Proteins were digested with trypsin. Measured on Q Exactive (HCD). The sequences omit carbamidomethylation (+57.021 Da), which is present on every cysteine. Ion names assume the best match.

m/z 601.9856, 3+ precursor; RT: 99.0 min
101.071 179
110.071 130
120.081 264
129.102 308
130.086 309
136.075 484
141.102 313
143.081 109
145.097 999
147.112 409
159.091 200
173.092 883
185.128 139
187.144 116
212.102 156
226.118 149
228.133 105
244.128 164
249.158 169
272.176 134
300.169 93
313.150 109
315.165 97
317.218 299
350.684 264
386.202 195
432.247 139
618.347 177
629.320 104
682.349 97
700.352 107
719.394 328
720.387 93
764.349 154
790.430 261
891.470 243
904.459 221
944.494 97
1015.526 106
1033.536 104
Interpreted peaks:
147.11	y1
317.22	y3
432.25	y4
618.35	y6
719.39	y7
790.43	y8
891.47	y9
1033.54	y11
173.09	b2
244.13	b3
629.32	b7
700.35	b8
129.10	y1-H2O
130.09	y1-NH3
944.49	y10-H2O
1015.53	y11-H2O
226.12	b3-H2O
313.15	b4-H2O
682.35	b8-H2O
145.10	a2
143.08	int AA
185.13	int AL
228.13	int LN
315.17	int AAAT
386.20	int SALN
Interpretation: TAASALNAAAATATSVDGIK
Certainty: near certain
Modifications: none
Monoisotopic mass: 1802.9374 Da
Precursor error: -1.3 ppm
Explained intensity: 67%
Backbone bonds with an ion: 12 of 19
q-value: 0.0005
Observed mass: 1802.935 Da
Stretches of unproven order: T1-A2, S4-N7, S15-V16, G18-I19